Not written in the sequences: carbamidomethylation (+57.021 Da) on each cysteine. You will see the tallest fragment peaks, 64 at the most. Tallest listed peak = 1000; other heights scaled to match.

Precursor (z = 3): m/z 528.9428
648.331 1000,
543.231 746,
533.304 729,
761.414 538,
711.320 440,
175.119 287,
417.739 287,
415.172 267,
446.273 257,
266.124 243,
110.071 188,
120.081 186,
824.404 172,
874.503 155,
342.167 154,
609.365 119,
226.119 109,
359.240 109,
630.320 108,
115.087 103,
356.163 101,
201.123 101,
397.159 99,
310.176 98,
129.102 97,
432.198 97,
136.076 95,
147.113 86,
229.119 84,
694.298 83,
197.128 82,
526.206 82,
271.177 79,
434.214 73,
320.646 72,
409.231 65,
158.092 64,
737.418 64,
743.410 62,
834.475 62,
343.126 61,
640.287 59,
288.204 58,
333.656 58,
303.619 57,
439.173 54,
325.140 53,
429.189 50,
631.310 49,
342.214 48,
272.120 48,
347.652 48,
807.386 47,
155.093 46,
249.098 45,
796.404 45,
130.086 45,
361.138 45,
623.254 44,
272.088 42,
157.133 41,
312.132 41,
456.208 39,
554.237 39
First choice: NYHQPAILN(+0.98)SSALR
Confidence: firm
Modifications: deamidation on N9 | Chemical formula: C69H109N21O22 | Precursor neutral mass: 1583.807 Da | Order taken from the database: N1-H3
Ion assignments: y1 175.119; y2 288.204; y3 359.240; y4 446.273; y5 533.304; y6 648.331; y7 761.414; y8 874.503; b3 415.172; b4 543.231; b4²⁺ 272.120; b5 640.287; b5²⁺ 320.646; b6 711.320; b6²⁺ 356.163; b7 824.404; y1-NH3 158.092; y2-NH3 271.177; y3-NH3 342.214; y6-H2O 630.320; y6-NH3 631.310; y7-H2O 743.410; b3-H2O 397.159; b4-NH3 526.206; b5-NH3 623.254; b5-NH3²⁺ 312.132; b6-NH3 694.298; b6-NH3²⁺ 347.652; int(LN(+0.98)-CO) 201.123; int(QP) 226.119; int(LN(+0.98)) 229.119; int(HQ) 266.124; int(N(+0.98)SSA) 361.138; int(YHQ) 429.189; int(HQPA) 434.214; imm(H) 110.071; imm(Y) 136.076

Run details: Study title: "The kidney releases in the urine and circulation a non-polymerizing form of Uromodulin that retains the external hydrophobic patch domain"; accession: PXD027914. In terms of species, the sample is from Homo sapiens. Sample details: material: urine; method: Orbitrap Exploris 480, FAIMS 3 compensation voltages, 180 min gradient. Peptides were generated by digestion with trypsin. Spectra were acquired by HCD fragmentation.